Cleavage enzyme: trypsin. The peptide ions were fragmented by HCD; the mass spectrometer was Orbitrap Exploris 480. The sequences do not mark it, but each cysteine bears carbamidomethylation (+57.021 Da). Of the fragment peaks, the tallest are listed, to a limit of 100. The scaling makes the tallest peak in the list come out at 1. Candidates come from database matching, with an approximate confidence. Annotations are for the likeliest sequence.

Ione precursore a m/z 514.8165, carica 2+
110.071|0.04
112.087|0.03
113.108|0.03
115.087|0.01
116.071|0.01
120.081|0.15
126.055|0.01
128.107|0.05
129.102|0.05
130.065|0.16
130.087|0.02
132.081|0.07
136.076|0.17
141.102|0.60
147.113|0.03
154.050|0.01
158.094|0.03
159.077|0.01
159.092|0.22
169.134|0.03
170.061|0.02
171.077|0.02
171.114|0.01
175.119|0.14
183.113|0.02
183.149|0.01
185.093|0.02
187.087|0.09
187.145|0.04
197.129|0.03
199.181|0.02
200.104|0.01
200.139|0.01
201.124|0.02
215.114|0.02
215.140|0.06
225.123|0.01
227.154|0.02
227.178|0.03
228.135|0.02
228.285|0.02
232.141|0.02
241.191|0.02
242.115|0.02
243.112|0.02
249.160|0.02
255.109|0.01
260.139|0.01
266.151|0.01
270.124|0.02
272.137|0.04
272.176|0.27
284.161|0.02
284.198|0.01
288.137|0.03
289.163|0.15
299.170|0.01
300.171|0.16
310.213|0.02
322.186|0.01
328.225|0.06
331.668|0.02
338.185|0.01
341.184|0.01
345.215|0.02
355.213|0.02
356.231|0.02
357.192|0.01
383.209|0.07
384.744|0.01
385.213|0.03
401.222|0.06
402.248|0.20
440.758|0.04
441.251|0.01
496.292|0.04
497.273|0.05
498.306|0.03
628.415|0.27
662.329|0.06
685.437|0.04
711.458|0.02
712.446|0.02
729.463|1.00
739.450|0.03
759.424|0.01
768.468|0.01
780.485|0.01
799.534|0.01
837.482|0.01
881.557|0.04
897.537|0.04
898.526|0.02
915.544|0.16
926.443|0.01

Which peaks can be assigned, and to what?
175.119: y1; 232.141: y2; 289.163: y3; 402.248: y4; 628.415: y6; 729.463: y7; 915.544: y8; 300.171: b2; 401.222: b3; 158.094: y1-NH3; 215.114: y2-NH3; 272.137: y3-NH3; 498.306: y5-NH3; 711.458: y7-H2O; 356.231: y7-H2O²⁺; 897.537: y8-H2O; 898.526: y8-NH3; 383.209: b3-H2O; 496.292: b4-H2O; 272.176: a2; 171.114: internal LG; 187.145: internal TL-CO; 197.129: internal TL-H2O; 199.181: internal LL-CO; 215.140: internal TL; 227.178: internal LL; 228.135: internal LGG; 260.139: internal WT-CO; 270.124: internal WT-H2O; 284.198: internal LLG; 288.137: internal WT; 310.213: internal TLL-H2O; 328.225: internal TLL; 112.087: immonium R-NH3; 159.092: immonium W

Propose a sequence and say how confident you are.
IWTLLLGGR
Conf.: secure

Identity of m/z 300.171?
The signal at m/z 300.171 is annotated b2: the first 2 residues (IW), charge 1+.

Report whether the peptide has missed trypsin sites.
Missed cleavages: none.

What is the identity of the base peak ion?
m/z 729.463: y7, the last 7 residues (TLLLGGR), charge 1+.